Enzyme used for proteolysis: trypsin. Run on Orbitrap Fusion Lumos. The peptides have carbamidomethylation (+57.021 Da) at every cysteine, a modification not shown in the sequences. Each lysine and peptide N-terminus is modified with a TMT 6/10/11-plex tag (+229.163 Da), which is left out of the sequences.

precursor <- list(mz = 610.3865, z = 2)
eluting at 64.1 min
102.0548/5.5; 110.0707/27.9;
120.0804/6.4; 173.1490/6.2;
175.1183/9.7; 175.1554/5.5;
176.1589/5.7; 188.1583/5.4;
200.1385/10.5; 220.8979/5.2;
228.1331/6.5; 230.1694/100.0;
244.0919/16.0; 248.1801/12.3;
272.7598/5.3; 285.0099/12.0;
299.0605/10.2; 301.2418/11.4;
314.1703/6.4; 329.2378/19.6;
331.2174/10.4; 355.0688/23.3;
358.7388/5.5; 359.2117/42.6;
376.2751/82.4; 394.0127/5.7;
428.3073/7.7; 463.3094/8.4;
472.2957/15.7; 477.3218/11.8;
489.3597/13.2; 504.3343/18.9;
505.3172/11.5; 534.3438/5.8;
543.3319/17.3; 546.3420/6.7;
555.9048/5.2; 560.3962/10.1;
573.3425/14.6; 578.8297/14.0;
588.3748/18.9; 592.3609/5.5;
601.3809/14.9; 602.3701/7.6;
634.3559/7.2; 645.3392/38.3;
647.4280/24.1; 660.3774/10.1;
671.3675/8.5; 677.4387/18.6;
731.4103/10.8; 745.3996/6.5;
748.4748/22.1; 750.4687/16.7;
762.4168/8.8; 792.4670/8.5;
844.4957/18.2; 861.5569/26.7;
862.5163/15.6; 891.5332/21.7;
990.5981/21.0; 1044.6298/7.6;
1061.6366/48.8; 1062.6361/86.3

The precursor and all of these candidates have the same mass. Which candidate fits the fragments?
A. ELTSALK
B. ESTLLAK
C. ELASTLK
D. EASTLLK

Choice A, ELTSALK.

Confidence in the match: 99%
Annotation:
E immonium 102.0548
whole tag 230.1694
a1 331.2174
b1 359.2117
y1 376.2751
b2 472.2957
y2 489.3597
y3 560.3962
b3 573.3425
parent-H2O++ 601.3809
y4 647.4280
b4 660.3774
b5 731.4103
y5 748.4748
b6 844.4957
y6 861.5569